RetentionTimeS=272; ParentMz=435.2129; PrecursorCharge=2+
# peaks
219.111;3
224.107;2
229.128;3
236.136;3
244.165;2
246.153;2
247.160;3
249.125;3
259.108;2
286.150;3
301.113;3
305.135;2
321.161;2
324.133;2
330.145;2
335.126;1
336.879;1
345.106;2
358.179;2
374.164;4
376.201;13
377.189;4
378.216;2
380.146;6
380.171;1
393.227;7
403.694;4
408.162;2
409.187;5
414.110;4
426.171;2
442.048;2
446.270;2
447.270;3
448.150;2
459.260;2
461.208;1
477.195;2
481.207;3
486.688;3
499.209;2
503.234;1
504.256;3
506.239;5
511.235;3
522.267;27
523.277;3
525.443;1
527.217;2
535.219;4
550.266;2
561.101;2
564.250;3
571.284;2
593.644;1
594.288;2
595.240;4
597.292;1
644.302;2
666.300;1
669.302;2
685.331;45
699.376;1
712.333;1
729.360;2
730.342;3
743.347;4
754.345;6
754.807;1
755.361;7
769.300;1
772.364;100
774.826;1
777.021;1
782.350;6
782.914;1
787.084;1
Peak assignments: 246.153 y2 +AR, 393.227 y3 +F, 522.267 y4 +E, 685.331 y5 +Y, 772.364 y6 +S, 477.195 b4, 229.128 y2-NH3, 376.201 y3-NH3, 504.256 y4-H2O, 754.345 y6-H2O, 330.145 b3-H2O, 219.111 int FA, 380.146 int SYE, 527.217 int SYEF
Peptide matches:
  PSYEFAR - 0.99
Modified residues: none
Monoisotopic mass: 868.4079 Da
Error: +3.8 ppm
Intensity explained: 59%
Bonds covered: 5 of 6
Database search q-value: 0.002
Neutral mass: 868.411 Da

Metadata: Sample species: Chaetomium globosum. Conditions of this sample: material: secretome; medium: Mandels medium with 10 g/L arabinoxylan; extract: streptavidin bead pull-down, tryptic digest. Protease: trypsin. The instrument used was timsTOF HT.